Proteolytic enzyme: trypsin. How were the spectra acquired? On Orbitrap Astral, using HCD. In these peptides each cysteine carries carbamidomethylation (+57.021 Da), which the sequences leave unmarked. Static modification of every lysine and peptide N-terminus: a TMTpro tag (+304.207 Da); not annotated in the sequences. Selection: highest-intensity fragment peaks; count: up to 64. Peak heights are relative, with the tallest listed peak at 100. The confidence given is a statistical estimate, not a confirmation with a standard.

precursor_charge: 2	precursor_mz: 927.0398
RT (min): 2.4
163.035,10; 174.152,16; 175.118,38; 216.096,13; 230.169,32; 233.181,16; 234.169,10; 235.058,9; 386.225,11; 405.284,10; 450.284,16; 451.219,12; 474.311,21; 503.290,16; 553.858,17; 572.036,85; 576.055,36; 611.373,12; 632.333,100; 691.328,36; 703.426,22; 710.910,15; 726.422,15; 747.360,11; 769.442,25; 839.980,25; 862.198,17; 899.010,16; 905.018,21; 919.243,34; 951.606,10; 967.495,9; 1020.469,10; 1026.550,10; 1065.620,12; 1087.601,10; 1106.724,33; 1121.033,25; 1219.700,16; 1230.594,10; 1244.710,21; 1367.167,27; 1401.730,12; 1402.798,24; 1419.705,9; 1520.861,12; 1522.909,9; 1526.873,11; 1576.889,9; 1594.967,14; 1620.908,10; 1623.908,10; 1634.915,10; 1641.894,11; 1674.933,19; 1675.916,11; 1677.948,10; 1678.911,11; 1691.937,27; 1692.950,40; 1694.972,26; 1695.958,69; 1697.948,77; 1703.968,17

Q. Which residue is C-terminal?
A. It is arginine (R).

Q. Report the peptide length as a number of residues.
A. Residues: 10.

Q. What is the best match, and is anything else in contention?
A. QKLQDETNLR
Est. probability: 99%

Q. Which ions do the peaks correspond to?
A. y1 = 175.118 | y4 = 503.290 | y5 = 632.333 | y6 = 747.360 | y9++ = 710.910 | b5++ = 611.373 | b7++ = 726.422 | b9++ = 839.980 | y9-H2O = 1402.798

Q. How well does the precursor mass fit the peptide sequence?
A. That is an error of -0.7 ppm, since the calculated m/z is 927.0405.